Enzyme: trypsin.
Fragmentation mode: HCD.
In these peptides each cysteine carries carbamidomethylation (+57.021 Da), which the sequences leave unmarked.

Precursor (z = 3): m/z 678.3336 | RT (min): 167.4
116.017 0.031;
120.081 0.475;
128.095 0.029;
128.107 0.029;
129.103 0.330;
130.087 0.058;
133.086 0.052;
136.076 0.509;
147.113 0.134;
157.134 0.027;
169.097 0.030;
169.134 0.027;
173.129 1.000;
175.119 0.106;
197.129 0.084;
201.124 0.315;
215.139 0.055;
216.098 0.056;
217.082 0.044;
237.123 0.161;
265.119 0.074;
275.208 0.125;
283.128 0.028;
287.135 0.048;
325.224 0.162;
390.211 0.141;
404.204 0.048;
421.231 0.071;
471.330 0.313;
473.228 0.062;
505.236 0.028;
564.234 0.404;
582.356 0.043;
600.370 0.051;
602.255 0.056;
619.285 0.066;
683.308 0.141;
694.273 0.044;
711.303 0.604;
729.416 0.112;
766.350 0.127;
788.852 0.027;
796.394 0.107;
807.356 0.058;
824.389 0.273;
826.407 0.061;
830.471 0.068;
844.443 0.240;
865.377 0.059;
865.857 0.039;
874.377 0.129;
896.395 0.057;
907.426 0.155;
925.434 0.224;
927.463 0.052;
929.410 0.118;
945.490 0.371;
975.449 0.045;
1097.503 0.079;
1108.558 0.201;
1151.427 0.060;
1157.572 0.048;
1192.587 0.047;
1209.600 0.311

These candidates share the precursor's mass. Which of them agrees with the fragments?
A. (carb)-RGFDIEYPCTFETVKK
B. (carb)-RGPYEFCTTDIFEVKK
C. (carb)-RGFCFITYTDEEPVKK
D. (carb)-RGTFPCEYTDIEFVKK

Answer C: (carb)-RGFCFITYTDEEPVKK.

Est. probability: 99%
Ion assignments:
* 120.081 = immonium F
* 129.103 = y1-H2O
* 130.087 = y1-NH3
* 136.076 = immonium Y
* 147.113 = y1
* 169.134 = PV-CO internal
* 197.129 = PV internal
* 215.139 = IT internal
* 217.082 = TD internal
* 237.123 = TY-CO internal
* 265.119 = TY internal
* 275.208 = y2
* 325.224 = PVK internal
* 404.204 = b3
* 471.330 = y4
* 564.234 = b4
* 582.356 = y5-H2O
* 600.370 = y5
* 683.308 = a5
* 694.273 = b5-NH3
* 711.303 = b5
* 729.416 = y6
* 796.394 = a6
* 807.356 = b6-NH3
* 824.389 = b6
* 844.443 = y7
* 907.426 = b7-H2O
* 925.434 = b7
* 945.490 = y8
* 1108.558 = y9
* 1209.600 = y10